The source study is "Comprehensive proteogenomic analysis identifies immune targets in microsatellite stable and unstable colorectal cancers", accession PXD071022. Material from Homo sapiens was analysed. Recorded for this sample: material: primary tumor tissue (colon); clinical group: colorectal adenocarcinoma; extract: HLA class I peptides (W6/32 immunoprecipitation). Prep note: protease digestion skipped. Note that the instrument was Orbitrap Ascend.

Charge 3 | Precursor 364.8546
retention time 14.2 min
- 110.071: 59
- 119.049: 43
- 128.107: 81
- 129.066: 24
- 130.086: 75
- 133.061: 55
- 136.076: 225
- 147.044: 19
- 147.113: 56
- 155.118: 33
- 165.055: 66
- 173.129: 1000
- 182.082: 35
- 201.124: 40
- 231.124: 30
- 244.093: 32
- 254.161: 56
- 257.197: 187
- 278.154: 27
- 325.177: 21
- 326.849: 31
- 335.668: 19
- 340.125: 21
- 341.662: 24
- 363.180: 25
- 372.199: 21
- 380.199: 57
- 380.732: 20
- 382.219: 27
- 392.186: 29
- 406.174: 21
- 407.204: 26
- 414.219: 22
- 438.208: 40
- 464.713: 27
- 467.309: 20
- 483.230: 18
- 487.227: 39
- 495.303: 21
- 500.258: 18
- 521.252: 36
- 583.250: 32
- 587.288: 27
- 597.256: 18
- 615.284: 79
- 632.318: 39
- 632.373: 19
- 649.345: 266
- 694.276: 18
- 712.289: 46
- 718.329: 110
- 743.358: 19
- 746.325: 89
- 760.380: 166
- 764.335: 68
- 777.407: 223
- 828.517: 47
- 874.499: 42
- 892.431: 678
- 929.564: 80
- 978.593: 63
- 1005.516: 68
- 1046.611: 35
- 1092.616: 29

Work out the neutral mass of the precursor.
The neutral mass is 1091.542 Da, from (m/z − 1.00728) × 3.

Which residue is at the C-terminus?
Lysine, K.

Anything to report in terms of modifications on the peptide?
No modification to report.

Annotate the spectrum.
[(147.113, "y1 +K"), (278.154, "y2 +M"), (649.345, "y5 +SRQ"), (325.177, "y5 2+"), (777.407, "y6 +Q"), (892.431, "y7 +D"), (1005.516, "y8 +I"), (201.124, "b2 +SI"), (130.086, "y1-NH3"), (632.318, "y5-NH3"), (760.380, "y6-NH3"), (380.199, "y6-H2O 2+"), (438.208, "y7-NH3 2+"), (173.129, "a2"), (244.093, "internal DQ"), (372.199, "internal QSR"), (487.227, "internal DQSR"), (500.258, "internal QSRQ")]

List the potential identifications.
  SIDQSRQMK - 99%

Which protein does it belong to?
Prostaglandin G/H synthase 2 (PTGS2, P35354), residues 437 to 445.

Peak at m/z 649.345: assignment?
m/z 649.345, ion y5, the last 5 residues (SRQMK), charge 1+.

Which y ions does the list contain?
y1, y2, y5, y6, y7 and y8.